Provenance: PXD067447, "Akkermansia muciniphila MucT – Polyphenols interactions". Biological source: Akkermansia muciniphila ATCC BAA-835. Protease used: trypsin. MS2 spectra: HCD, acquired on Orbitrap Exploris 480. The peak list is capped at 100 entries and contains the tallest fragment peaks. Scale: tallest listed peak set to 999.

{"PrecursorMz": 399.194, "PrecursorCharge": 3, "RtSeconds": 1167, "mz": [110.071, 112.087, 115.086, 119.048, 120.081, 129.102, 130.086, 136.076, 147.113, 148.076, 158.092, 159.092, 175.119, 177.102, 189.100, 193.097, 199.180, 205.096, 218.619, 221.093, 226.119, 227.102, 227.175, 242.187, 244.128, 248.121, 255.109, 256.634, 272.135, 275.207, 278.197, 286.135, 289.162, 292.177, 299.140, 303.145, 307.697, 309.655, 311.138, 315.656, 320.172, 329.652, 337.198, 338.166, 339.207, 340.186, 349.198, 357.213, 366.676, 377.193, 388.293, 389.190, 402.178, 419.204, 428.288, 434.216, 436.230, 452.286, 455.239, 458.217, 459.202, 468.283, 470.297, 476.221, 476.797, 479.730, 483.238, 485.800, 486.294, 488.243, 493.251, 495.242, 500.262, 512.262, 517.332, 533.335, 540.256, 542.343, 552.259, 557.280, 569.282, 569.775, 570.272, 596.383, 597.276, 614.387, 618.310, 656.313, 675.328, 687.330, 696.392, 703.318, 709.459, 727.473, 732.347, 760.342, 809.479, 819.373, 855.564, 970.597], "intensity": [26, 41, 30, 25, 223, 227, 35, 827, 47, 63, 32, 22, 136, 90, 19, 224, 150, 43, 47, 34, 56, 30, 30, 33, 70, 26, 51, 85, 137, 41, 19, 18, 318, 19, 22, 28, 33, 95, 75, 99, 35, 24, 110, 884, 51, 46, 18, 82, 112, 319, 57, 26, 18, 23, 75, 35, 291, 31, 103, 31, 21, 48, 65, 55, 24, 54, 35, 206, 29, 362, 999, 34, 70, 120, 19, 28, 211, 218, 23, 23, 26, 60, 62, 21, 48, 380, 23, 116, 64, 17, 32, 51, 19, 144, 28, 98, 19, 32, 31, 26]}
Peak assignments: {"175.12": "y1 +R", "289.16": "y2 +N", "436.23": "y3 +F", "218.62": "y3²⁺", "493.25": "y4 +G", "656.31": "y5 +Y", "819.37": "y6 +Y", "488.24": "y7²⁺ +R", "569.78": "y8²⁺ +Y", "221.09": "b2 +GY", "377.19": "b3 +R", "189.10": "b3²⁺", "540.26": "b4 +Y", "703.32": "b5 +Y", "760.34": "b6 +G", "158.09": "y1-NH3", "272.14": "y2-NH3", "419.20": "y3-NH3", "476.22": "y4-NH3", "479.73": "y7-NH3²⁺", "193.10": "a2", "349.20": "a3", "512.26": "a4", "675.33": "a5", "732.35": "a6", "177.10": "int. GF-CO", "205.10": "int. GF", "292.18": "int. YR-CO", "320.17": "int. YR", "483.24": "int. YRY", "112.09": "imm R-NH3", "120.08": "imm F", "136.08": "imm Y", "570.27": "y8²⁺+i"}
Match: GYRYYGFNR
Chance of being right: 0.99
Modified residues: none
Calculated mass: 1194.5570 Da
Protein: 1,4-alpha-glucan branching enzyme (Amuc_1751, B2UML3)
Species: Akkermansia muciniphila
Precursor neutral mass: 1194.560 Da
Looks chimeric with: LLDKLPEIKK (3+, m/z 399.59): y1 147.11, b2 227.18, y2 275.21, y3 388.29, b4 470.30, y4 517.33, y5 614.39, y6 727.47, b7 809.48, y7 855.56, y8 970.60